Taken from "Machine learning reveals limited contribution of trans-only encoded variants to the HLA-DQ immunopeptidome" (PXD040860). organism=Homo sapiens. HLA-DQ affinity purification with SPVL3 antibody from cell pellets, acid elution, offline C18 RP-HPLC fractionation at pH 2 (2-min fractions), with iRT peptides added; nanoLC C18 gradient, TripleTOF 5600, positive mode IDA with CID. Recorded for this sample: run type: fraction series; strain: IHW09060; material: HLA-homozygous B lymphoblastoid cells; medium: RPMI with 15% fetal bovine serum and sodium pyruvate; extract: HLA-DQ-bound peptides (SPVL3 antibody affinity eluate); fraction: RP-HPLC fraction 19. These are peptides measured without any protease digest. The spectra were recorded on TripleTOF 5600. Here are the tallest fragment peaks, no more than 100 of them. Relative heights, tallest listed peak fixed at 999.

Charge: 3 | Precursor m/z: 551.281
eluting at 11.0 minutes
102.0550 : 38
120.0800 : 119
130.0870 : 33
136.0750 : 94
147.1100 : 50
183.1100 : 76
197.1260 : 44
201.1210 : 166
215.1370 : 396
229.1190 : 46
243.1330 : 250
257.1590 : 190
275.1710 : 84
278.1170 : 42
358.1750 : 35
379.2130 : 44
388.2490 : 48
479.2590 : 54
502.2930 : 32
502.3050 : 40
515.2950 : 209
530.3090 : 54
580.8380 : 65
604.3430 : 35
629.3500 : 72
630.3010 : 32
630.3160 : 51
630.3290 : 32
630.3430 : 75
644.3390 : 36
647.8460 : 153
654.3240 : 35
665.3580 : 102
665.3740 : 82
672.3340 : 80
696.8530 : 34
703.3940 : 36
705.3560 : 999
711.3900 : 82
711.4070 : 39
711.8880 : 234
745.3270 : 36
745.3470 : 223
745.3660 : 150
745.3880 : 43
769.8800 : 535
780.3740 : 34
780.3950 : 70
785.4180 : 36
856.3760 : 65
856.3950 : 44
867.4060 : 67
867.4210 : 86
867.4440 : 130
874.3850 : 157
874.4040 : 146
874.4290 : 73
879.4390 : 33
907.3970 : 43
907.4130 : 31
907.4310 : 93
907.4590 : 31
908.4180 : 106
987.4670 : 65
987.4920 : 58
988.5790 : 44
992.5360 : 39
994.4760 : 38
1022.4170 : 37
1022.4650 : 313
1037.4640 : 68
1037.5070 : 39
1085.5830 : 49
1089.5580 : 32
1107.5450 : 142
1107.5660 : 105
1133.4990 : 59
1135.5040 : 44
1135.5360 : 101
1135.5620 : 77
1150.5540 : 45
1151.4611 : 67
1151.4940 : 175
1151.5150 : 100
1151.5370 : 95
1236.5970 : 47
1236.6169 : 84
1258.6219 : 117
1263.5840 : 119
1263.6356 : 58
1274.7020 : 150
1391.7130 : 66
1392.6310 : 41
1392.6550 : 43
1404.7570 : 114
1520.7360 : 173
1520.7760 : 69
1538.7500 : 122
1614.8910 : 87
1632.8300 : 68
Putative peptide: LEDGRTLSDYNIQK
Chance of being right: 99%
Close rivals: -
Modifications: none
Chemical formula: C70H114N20O26
Monoisotopic mass: 1650.8213 Da
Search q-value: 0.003
Measured neutral mass: 1650.821 Da
Order taken from the database: G4-T6
Peak labels: 147.1100 (y(1)); 275.1710 (y(2)); 388.2490 (y(3)); 502.2930 (y(4)); 665.3580 (y(5)); 780.3950 (y(6)); 867.4210 (y(7)); 647.8460 (y(11)^2+); 705.3560 (y(12)^2+); 1538.7500 (y(13)); 769.8800 (y(13)^2+); 243.1330 (b(2)); 358.1750 (b(3)); 672.3340 (b(6)); 785.4180 (b(7)); 987.4670 (b(9)); 1150.5540 (b(10)); 130.0870 (y(1)-17); 257.1590 (y(2)-18); 1391.7130 (y(12)-18); 1392.6550 (y(12)-17); 696.8530 (y(12)-17^2+); 1520.7360 (y(13)-18); 654.3240 (b(6)-18); 1133.4990 (b(10)-17); 215.1370 (a(2)); 644.3390 (a(6)); 102.0550 (imm(E)); 136.0750 (imm(Y))